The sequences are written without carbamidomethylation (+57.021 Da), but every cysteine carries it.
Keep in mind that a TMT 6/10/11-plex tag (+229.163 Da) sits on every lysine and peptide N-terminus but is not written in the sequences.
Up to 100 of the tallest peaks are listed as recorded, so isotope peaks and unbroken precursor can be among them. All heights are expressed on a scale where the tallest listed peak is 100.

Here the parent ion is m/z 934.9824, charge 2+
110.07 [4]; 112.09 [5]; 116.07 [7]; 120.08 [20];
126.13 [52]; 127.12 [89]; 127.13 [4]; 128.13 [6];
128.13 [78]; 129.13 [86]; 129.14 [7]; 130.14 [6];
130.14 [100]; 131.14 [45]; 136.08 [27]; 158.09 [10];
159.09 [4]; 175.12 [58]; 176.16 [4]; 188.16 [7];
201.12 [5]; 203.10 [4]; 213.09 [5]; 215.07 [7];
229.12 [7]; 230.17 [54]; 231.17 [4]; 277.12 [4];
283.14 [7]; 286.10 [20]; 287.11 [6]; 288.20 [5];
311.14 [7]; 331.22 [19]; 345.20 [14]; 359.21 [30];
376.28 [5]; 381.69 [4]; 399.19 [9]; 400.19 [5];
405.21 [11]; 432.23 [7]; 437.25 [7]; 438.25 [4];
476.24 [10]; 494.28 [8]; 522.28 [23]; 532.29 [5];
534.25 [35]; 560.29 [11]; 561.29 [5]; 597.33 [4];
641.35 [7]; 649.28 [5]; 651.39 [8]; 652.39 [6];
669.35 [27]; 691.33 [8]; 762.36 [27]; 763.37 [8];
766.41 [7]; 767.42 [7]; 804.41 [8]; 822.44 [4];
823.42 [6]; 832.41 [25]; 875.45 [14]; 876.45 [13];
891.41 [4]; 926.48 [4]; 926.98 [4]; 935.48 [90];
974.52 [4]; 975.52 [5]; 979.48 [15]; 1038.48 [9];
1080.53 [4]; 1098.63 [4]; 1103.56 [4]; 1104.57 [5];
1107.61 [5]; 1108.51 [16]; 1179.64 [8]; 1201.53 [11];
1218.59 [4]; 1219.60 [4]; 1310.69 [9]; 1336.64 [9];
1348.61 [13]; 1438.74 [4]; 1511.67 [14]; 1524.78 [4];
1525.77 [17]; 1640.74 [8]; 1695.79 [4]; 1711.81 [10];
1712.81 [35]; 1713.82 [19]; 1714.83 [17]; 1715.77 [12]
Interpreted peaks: reporter 130.14, reporter 127.12, reporter 129.13, reporter 128.13, y1 175.12, intact tag 230.17, reporter 126.13, reporter 131.14, Y immonium 136.08, b5 762.36, b6 875.45, b1 345.20, b6 M+1 876.45, b3 560.29, y1-NH3 158.09, b4 691.33, b5 M+1 763.37, y6 766.41, reporter 129.14, y6 M+1 767.42, b2 432.23, y3 437.25, reporter 128.13, reporter 130.14, R-NH3 immonium 112.09, a3 532.29, b3 M+1 561.29, y9 1107.61, b8 M+1 1104.57, b8 1103.56, parent-NH3^2 926.48, y3 M+1 438.25, reporter 127.13, y13 1524.78, b7 974.52, parent-NH3^2 M+1 926.98, intact tag M+1 231.17
Candidate: DSQMALVESLEYVR (prob. 99%)
PTMs: only the fixed ones
Molecular formula: C78[13C]4H134N19[15N]O27S
Calculated monoisotopic mass: 1867.9553 Da
Error: -2.7 ppm
Explained intensity: 52%
Cleavages seen: 10 of 13
Organism: Homo sapiens
Residues whose order the peaks leave open: S9-E11, Y12-V13

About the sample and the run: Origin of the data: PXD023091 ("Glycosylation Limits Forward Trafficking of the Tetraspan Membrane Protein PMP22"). The sample was obtained from Homo sapiens. The sample: strain: HEK293; material: cell lysate; treatment: anti-myc co-immunoprecipitation (PMP22 bait); extract: anti-myc immunoprecipitate; method: TMT 6-plex, MudPIT LC-MS/MS. Proteolysis was carried out with trypsin. The fragments were produced by HCD.